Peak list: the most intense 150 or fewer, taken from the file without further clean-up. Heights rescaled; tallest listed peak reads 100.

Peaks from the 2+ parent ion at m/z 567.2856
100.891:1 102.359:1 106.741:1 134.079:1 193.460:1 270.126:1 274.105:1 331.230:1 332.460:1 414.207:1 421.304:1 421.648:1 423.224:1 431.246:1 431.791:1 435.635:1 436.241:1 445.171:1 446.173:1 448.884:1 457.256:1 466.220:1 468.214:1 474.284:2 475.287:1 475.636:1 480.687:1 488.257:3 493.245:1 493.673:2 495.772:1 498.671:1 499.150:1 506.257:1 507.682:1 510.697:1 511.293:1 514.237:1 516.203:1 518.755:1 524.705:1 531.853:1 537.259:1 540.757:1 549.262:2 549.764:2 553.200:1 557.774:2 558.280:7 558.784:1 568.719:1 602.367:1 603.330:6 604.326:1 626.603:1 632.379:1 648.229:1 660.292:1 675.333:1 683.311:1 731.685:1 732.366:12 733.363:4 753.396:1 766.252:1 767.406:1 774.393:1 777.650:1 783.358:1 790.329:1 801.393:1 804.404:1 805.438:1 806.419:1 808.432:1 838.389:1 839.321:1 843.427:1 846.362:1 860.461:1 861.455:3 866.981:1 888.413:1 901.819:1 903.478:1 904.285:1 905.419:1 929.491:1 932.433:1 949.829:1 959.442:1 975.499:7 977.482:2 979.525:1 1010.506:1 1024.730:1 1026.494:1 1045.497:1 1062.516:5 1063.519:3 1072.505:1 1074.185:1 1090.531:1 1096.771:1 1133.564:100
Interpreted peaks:
* 474.28 = y3 +WIR
* 603.33 = y4 +E
* 732.37 = y5 +E
* 860.46 = y6 +K
* 975.50 = y7 +D
* 488.26 = y7^2
* 1062.52 = y8 +S
* 274.11 = b3 +ASD
* 660.29 = b6 +KEE
* 846.36 = b7 +W
* 959.44 = b8 +I
* 457.26 = y3-17
* 843.43 = y6-17
* 1045.50 = y8-17
* 558.28 = precursor-18^2
* 1133.56 = precursor
* 445.17 = int. EEW
* 446.17 = int. EEW M+1
* 475.29 = y3 M+1
* 558.78 = precursor-18^2 M+1
* 733.36 = y5 M+1
* 1063.52 = y8 M+1
Proposed peptide: ASDKEEWIR [0.99]
Elemental formula: C49H76N14O17 | Backbone bonds with an ion: 8 of 8 | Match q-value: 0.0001 | Order not fixed by the main ion series: none

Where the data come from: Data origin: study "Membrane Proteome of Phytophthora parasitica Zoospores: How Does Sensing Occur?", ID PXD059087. Sample source (organism): Phytophthora nicotianae. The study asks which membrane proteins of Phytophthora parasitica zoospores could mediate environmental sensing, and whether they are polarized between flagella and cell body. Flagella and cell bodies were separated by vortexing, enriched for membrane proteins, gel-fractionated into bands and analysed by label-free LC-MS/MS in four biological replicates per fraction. Proteolysis: trypsin. Tandem mass spectra were obtained on timsTOF Pro.